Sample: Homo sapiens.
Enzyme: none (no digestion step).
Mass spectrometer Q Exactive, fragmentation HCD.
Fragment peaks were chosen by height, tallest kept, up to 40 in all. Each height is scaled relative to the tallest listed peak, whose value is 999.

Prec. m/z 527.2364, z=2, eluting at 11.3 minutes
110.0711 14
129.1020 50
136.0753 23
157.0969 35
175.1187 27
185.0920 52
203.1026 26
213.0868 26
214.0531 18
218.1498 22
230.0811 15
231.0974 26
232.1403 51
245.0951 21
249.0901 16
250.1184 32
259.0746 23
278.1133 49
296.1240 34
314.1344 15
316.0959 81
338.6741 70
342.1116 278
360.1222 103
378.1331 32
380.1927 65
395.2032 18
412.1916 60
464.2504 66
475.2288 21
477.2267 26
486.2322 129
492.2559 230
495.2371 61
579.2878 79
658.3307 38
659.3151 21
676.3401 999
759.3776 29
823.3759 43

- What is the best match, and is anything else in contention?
  ETM[Oxidation]PSPYGR
Match confidence: 0.99

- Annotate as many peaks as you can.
  - 136.0753: Imm-Y
- 157.0969: int. PS-CO
- 175.1187: y1
- 185.0920: int. PS
- 203.1026: a2
- 213.0868: b2-H2O
- 231.0974: b2
- 232.1403: y2
- 245.0951: int. M[Oxidation]P
- 249.0901: int. TM[Oxidation]
- 314.1344: b3-CH4SO
- 338.6741: y6++
- 360.1222: b3-H2O
- 378.1331: b3
- 380.1927: y7-CH4SO++
- 395.2032: y3
- 412.1916: y7++
- 475.2288: y4-NH3
- 492.2559: y4
- 495.2371: p-CH4SO++
- 579.2878: y5
- 658.3307: y6-H2O
- 659.3151: y6-NH3
- 676.3401: y6
- 759.3776: y7-CH4SO
- 823.3759: y7

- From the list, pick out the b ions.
  b2 and b3.

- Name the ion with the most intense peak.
  You are looking at y6 at m/z 676.3401, which corresponds to the last 6 residues (PSPYGR), charge 1+.

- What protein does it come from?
  DNA topoisomerase 2-beta (TOP2B, Q02880), residues 1232 to 1240.

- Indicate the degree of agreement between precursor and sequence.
  The calculated m/z is 527.2371, so the error is -1.4 ppm.